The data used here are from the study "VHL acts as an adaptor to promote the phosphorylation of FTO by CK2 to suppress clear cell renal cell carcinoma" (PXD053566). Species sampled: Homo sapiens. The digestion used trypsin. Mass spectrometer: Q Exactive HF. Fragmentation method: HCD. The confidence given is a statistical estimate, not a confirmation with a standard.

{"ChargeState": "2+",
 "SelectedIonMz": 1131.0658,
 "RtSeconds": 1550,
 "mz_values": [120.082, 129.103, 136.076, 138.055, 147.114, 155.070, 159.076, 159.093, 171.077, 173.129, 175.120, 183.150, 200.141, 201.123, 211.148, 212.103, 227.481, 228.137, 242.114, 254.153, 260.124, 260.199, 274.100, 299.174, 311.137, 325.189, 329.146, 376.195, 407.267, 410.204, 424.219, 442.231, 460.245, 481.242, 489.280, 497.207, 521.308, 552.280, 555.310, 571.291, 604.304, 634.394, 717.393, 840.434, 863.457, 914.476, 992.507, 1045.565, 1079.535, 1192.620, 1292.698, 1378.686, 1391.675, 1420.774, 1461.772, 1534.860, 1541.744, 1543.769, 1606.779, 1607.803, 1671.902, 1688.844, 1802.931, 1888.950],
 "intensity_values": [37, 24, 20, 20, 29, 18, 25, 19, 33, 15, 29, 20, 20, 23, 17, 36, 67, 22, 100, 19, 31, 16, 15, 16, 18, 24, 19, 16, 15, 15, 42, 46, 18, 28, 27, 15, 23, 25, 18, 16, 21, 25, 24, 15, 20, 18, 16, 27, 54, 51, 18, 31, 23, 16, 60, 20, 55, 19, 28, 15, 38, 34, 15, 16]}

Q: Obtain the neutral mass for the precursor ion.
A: The neutral mass is 2260.117 Da, from (m/z − 1.00728) × 2.

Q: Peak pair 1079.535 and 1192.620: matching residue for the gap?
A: Spacing 113.085 -> leucine or isoleucine (L/I), residue mass 113.084.

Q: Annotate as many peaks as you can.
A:
147.114	y1 +K
260.199	y2 +I
407.267	y3 +F
521.308	y4 +N
634.394	y5 +L
863.457	y7 +ND
992.507	y8 +E
1079.535	y9 +S
1192.620	y10 +L
1378.686	y11 +E[+57.0215]
1541.744	y12 +Y
1688.844	y13 +F
1888.950	y15 +SL
260.124	b3 +STA
460.245	b5 +IS
129.103	y1-H2O
171.077	b2-H2O
242.114	b3-H2O
442.231	b5-H2O
555.310	b6-H2O
173.129	internal-IS-CO
201.123	internal-IS
311.137	internal-FY
497.207	internal-FYE[+57.0215]
120.082	Imm-F
136.076	Imm-Y

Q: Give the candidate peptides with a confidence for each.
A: STAISLFYE[+57.0215]LSENDLNFIK (confidence 90%)

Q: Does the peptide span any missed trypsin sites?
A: Missed sites: 0.

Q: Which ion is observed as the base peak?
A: m/z 242.114 is identified as b3-H2O, representing the first 3 residues (STA), charge 1+ after loss of water.